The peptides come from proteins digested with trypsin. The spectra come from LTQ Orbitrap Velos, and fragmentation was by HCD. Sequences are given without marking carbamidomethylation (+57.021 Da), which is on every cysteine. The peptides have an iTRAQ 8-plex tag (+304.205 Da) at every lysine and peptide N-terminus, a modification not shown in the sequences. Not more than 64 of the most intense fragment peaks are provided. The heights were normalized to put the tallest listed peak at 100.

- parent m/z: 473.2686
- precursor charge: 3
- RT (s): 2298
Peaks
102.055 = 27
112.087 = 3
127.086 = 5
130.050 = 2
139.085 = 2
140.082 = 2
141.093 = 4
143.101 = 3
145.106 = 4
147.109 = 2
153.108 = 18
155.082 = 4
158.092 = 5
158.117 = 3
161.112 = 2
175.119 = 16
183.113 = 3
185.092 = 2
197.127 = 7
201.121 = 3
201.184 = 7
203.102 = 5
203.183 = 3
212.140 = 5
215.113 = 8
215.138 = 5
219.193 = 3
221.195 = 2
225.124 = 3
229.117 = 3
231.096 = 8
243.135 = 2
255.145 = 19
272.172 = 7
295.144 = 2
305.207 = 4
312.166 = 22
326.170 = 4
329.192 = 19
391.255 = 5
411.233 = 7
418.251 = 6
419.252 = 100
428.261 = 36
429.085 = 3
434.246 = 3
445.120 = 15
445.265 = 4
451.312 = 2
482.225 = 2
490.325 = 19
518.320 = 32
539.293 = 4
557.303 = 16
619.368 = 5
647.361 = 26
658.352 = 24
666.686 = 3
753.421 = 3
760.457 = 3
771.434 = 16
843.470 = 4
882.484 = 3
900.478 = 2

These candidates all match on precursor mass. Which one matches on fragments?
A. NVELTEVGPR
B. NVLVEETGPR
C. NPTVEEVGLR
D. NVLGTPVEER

(A)

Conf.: 0.99
Annotation: 102.055 (Imm-E); 112.087 (Imm-R-NH3); 127.086 (int(GP-CO)); 155.082 (int(GP)); 158.092 (y1-NH3+); 175.119 (y1+); 197.127 (int(LT-H2O)); 201.121 (int(VE-CO)); 203.102 (int(TE-CO)); 215.138 (int(LT)); 225.124 (int(EL-H2O)); 229.117 (int(VE)); 231.096 (int(TE)); 243.135 (int(EL)); 255.145 (y2-NH3+); 272.172 (y2+); 305.207 (intact tag); 312.166 (y3-NH3+); 329.192 (y3+); 391.255 (a1+); 411.233 (y4-NH3+); 419.252 (b1+); 428.261 (y4+); 490.325 (a2+); 518.320 (b2+); 539.293 (y5-H2O+); 557.303 (y5+); 619.368 (a3+); 647.361 (b3+); 658.352 (y6+); 753.421 (y7-H2O+); 760.457 (b4+); 771.434 (y7+); 900.478 (y8+)